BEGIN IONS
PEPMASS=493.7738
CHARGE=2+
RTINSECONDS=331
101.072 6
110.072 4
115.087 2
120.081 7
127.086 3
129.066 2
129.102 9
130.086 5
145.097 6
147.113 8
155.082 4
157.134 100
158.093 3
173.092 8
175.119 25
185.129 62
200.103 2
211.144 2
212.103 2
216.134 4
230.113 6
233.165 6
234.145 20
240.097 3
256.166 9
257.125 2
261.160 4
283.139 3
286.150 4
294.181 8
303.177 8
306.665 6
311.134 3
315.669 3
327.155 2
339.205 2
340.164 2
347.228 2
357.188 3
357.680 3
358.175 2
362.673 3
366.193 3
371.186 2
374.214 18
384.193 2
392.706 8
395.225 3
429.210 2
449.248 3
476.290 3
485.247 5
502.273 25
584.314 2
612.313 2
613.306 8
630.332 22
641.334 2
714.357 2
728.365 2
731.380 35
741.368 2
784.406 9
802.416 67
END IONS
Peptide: ALATQQAQR, probability 99%
Elemental formula: C40H71N15O14
Share of listed intensity explained: 78%
Cleavages seen: 7 of 8
Taxon: Chlamydomonas reinhardtii
Observed mass: 985.533 Da
Order not shown by the fragments: A1-L2
Assigned peaks:
  175.119 y_1
  303.177 y_2
  374.214 y_3
  502.273 y_4
  630.332 y_5
  315.669 y_5^2
  731.380 y_6
  366.193 y_6^2
  802.416 y_7
  185.129 b_2
  256.166 b_3
  158.093 y_1-NH3
  286.150 y_2-NH3
  357.188 y_3-NH3
  485.247 y_4-NH3
  613.306 y_5-NH3
  714.357 y_6-NH3
  357.680 y_6-NH3^2
  784.406 y_7-H2O
  392.706 y_7-H2O^2
  449.248 y_8-H2O^2
  339.205 b_4-H2O
  157.134 a_2
  145.097 int AT-CO
  155.082 int AT-H2O
  173.092 int AT
  200.103 int QA
  212.103 int TQ-H2O
  230.113 int TQ
  257.125 int QQ
  429.210 int ATQQ
  101.072 imm. Q

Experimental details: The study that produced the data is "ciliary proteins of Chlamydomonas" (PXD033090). Sampled organism(s): Chlamydomonas reinhardtii. Experimental condition: strain: 21gr (CC-1690, mt+); genotype: wild type; material: cilia. The peptides result from digestion with trypsin. Instrument: Q Exactive HF, HCD.